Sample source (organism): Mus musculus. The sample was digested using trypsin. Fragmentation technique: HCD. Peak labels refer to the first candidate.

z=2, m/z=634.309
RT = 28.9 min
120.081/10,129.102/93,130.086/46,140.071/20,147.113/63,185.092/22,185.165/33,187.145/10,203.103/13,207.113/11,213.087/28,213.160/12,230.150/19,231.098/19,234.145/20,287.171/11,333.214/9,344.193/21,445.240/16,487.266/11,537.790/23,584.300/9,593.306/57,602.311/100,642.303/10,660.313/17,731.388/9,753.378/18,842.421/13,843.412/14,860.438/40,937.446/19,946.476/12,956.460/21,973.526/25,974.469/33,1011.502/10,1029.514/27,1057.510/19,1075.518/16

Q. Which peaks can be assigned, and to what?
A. 129.102: y1-H2O | 130.086: y1-NH3 | 147.113: y1 | 203.103: a2 | 213.087: b2-H2O | 230.150: y2-CH4SO | 231.098: b2 | 287.171: y3-CH4SO | 344.193: y4-CH4SO | 445.240: y5-CH4SO | 602.311: precursor-CH4SO²⁺ | 642.303: b5-H2O | 660.313: b5 | 842.421: b7-H2O | 860.438: y8-CH4SO | 946.476: a9 | 956.460: b9-H2O | 973.526: y9-CH4SO | 974.469: b9 | 1057.510: b10-CH4SO

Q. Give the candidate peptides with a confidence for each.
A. ETIC[+57.0215]RVTGGM[+15.9949]K
Est. probability: 0.99
Lower-ranked matches: nothing close

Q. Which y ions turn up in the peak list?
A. y1.